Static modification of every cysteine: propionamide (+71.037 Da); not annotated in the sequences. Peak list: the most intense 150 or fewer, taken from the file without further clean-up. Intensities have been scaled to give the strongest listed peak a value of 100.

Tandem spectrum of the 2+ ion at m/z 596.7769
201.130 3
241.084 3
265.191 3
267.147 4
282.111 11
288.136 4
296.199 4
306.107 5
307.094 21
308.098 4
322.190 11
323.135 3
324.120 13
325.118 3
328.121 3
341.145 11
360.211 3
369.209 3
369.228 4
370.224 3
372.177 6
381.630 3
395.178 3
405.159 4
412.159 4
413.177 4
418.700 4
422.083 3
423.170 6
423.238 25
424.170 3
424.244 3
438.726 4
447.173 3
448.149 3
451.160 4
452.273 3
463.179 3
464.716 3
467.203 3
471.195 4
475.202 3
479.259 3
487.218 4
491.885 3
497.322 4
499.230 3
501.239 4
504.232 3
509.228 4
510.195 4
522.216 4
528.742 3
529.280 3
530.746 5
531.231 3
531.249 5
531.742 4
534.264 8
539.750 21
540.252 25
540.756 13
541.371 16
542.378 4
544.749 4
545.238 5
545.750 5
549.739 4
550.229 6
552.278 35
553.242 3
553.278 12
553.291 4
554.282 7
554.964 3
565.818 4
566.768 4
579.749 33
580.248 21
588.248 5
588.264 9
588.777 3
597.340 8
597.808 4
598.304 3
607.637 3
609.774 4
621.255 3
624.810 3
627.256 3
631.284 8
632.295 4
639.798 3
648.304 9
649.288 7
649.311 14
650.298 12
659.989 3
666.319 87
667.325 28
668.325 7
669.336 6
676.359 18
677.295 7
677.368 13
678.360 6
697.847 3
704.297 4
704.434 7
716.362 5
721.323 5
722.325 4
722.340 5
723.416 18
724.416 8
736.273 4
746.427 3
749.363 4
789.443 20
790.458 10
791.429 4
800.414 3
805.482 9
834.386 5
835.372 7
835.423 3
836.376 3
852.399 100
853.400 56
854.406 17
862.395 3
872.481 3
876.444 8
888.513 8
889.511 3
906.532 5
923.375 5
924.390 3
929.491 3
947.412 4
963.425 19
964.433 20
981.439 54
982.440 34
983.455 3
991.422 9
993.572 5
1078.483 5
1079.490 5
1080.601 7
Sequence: NPEWNETFR
Assignment confidence: 0.99
Molecular formula: C53H73N15O17
Intensity explained: 52%
Cleavages seen: 7 of 8
Ion assignments:
  322.19 y2
  323.14 b3-H2O
  324.12 b3-NH3
  341.15 b3
  423.24 y3
  424.24 y3 iso1
  510.20 b4-NH3
  530.75 y8-H2O²⁺
  531.23 y8-NH3²⁺
  531.25 y8-H2O²⁺ iso1
  534.26 y4-H2O
  539.75 y8²⁺
  540.25 y8²⁺ iso1
  540.76 y8²⁺ iso2
  552.28 y4
  553.28 y4 iso1
  554.28 y4 iso2
  588.26 prec-NH3²⁺
  648.30 y5-H2O
  649.29 y5-NH3
  666.32 y5
  667.33 y5 iso1
  668.33 y5 iso2
  834.39 y6-H2O
  835.37 y6-NH3
  836.38 y6-NH3 iso1
  852.40 y6
  853.40 y6 iso1
  854.41 y6 iso2
  963.43 y7-H2O
  964.43 y7-H2O iso1
  981.44 y7
  982.44 y7 iso1
  1078.48 y8
  1079.49 y8 iso1

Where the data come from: The sample was sourced from Homo sapiens. Recorded for this sample: material: cerebral cortex; clinical group: Alzheimer disease; extract: sarkosyl-insoluble fraction. Digest: trypsin. Which instrument? timsTOF Pro.